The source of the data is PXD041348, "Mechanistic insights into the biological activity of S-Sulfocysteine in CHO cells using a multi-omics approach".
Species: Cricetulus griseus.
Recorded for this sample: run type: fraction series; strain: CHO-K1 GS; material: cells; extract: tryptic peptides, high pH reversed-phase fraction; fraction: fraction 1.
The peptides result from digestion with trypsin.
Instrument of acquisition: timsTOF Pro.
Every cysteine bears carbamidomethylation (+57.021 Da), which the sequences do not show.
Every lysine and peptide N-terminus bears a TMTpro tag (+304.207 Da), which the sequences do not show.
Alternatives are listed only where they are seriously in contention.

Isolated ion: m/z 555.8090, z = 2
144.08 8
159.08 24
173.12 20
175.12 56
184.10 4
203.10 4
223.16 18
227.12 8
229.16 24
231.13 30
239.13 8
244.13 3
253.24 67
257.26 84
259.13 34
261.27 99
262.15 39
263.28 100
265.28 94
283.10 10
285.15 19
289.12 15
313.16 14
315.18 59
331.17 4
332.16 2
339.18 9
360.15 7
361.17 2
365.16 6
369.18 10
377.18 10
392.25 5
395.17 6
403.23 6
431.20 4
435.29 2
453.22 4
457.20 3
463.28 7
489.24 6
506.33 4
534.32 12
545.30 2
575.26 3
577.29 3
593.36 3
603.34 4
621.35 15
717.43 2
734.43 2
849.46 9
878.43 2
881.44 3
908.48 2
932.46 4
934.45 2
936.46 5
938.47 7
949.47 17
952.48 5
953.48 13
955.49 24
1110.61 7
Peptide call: SAASLN[Deamidated]SR
Probability correct: 0.99
Calculated mass: 1109.6001 Da | Intensity explained: 17% | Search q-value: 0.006 | From protein: Serine protease 1 (PRSS1, P00760) | Residues: 115-122 | Observed mass: 1109.603 Da
Annotated peaks:
m/z 175.12: y1
m/z 262.15: y2
m/z 360.15: y3-NH3
m/z 377.18: y3
m/z 392.25: b1
m/z 435.29: a2
m/z 463.28: b2
m/z 506.33: a3
m/z 534.32: b3
m/z 577.29: y5
m/z 593.36: a4
m/z 603.34: b4-H2O
m/z 621.35: b4
m/z 734.43: b5
m/z 849.46: b6
m/z 1110.61: precursor